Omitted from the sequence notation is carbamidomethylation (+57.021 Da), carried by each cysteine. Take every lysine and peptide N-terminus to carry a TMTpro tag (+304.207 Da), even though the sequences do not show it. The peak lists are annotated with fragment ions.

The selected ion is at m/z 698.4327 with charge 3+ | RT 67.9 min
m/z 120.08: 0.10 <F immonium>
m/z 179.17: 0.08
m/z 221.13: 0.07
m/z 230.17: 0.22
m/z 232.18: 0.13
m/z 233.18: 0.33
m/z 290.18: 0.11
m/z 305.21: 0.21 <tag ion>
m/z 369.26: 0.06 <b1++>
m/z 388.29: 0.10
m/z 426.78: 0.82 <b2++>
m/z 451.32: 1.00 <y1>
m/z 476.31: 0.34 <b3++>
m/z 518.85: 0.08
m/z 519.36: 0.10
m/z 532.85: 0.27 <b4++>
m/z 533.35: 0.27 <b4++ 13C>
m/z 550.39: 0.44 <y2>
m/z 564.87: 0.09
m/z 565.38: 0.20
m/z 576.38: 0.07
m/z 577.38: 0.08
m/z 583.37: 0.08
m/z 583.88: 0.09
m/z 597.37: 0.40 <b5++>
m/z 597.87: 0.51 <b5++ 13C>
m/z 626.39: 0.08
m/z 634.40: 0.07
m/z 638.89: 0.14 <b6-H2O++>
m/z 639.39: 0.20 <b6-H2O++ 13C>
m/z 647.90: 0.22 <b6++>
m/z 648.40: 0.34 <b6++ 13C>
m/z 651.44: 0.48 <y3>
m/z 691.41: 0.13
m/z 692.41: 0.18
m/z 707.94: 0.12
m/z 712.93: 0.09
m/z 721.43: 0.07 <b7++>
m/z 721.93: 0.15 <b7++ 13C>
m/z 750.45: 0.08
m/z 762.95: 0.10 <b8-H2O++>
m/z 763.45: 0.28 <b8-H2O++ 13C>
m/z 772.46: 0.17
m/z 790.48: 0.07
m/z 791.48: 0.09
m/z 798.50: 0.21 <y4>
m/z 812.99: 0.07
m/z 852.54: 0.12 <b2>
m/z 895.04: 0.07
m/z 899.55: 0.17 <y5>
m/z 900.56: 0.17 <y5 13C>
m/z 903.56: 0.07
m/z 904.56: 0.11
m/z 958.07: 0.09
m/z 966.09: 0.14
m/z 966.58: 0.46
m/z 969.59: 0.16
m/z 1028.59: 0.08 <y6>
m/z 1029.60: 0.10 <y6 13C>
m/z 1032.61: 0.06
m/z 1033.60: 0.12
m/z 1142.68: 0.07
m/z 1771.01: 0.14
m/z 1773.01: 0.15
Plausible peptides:
1. KDVLETFTVK picked at isotope +1 (prob. 90%)
Modified residues: only the fixed ones
Monoisotopic mass: 2091.2761 Da
Bonds covered: 9 of 9

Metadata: Biological source: Homo sapiens. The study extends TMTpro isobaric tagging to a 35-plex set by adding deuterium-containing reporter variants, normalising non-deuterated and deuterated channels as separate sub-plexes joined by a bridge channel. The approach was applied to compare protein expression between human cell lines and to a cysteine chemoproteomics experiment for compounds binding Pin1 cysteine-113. The digestion used trypsin. Peptide fragmentation: HCD.